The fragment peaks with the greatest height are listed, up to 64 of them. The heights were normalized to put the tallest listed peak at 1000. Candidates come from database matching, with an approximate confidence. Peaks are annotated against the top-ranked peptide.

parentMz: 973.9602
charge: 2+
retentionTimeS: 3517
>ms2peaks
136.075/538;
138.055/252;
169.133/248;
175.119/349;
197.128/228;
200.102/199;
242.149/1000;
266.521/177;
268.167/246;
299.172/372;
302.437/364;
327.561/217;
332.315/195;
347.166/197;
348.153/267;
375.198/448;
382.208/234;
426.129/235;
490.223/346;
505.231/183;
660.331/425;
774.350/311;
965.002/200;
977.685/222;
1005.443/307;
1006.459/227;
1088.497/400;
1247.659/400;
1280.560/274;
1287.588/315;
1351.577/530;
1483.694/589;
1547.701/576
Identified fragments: 175.12 = y1 +R, 375.20 = y3 +AE, 490.22 = y4 +D, 660.33 = y6 +AV, 1005.44 = y9 +TED, 1351.58 = y12 +AQM(ox), 1547.70 = y14 +PV, 774.35 = y14 2+, 242.15 = b2 +LQ, 299.17 = b3 +G, 1287.59 = b12, 1483.69 = y14-CH4SO, 382.21 = b4-H2O, 169.13 = internal PV-CO, 197.13 = internal PV, 200.10 = internal AQ, 268.17 = internal PVA
First choice: LQGTPVAQM(ox)TEDAVDAER (confident)
Modifications: oxidation on M9 | Calculated monoisotopic mass: 1945.9051 Da | Share of listed intensity explained: 61% | Backbone bonds with an ion: 9 of 17 | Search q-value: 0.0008 | Organism: Homo sapiens | Precursor neutral mass: 1945.906 Da | Peptide ends: one end was not made by the enzyme

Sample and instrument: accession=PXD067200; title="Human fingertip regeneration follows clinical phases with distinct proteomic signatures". The sample derives from Homo sapiens. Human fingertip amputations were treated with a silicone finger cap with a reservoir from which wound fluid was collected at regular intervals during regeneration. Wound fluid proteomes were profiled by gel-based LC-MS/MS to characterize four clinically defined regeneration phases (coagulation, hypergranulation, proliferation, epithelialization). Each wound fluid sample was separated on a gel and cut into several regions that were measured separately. Sample conditions: material: wound fluid; clinical group: fingertip amputation wound; treatment: silicone finger cap. The digest was prepared with trypsin. Data acquired on Q Exactive HF.